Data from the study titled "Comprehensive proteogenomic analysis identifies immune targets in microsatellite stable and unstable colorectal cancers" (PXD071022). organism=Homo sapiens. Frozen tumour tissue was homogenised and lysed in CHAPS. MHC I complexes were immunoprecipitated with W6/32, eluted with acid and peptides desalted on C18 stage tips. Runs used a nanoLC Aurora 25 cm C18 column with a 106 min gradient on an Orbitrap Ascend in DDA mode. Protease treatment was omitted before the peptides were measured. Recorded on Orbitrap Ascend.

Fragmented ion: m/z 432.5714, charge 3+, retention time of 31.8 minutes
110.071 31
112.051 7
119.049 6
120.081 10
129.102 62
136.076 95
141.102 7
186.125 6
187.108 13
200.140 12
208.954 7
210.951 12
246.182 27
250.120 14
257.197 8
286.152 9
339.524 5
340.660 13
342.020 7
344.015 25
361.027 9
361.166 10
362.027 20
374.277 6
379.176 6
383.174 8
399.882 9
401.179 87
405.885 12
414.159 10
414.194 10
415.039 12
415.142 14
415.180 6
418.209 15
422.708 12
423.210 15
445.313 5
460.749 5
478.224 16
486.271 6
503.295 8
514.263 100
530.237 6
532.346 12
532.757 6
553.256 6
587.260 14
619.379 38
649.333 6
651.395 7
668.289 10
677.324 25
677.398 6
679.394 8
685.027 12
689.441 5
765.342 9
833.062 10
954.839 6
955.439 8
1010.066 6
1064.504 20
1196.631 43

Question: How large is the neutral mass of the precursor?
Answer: First m/z − 1.00728, then × 3: 1294.692 Da.

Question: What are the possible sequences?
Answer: REDIYSSAKKV
ID confidence: secure, 99%

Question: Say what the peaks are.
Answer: imm. Y at 136.076, y2+ at 246.182, b2+ at 286.152, y3+ at 374.277, b3+ at 401.179, y4+ at 445.313, a4+ at 486.271, b4+ at 514.263, y5+ at 532.346, y6+ at 619.379, a5+ at 649.333, b5+ at 677.324

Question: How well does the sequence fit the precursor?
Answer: The theoretical m/z is 432.5700, which gives an error of +3.3 ppm.

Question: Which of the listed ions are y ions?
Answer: y2, y3, y4, y5 and y6.